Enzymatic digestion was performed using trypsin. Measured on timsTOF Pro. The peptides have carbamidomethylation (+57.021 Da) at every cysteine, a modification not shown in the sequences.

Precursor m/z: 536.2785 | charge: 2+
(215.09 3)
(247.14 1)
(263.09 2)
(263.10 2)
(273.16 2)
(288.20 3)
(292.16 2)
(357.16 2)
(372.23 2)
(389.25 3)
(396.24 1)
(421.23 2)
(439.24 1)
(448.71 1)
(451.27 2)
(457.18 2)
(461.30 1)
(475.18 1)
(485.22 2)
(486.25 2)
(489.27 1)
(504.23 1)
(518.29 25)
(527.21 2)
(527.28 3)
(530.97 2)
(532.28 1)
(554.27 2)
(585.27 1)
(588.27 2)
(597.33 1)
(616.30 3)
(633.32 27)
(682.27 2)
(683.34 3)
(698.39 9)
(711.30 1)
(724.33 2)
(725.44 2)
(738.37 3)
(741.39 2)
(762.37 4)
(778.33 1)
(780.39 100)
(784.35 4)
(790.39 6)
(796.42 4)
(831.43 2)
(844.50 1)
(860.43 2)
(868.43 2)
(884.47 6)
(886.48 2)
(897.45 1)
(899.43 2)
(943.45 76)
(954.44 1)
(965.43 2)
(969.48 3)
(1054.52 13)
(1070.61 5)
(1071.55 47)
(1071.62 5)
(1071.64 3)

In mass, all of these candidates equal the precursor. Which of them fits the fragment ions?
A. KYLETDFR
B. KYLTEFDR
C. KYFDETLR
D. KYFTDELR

The answer is KYFDETLR, option C. Match counts for b and y ions: 4 for A, 4 for B, 10 for C and 8 for D.

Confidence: very strong, 99%
Matched peaks: 263.10 = internal FD, 288.20 = y2, 292.16 = b2, 372.23 = y3-NH3, 389.25 = y3, 421.23 = b3-H2O, 518.29 = y4, 527.28 = precursor-H2O^2, 554.27 = b4, 616.30 = y5-NH3, 633.32 = y5, 762.37 = y6-H2O, 780.39 = y6, 784.35 = b6, 897.45 = b7, 943.45 = y7, 1071.55 = precursor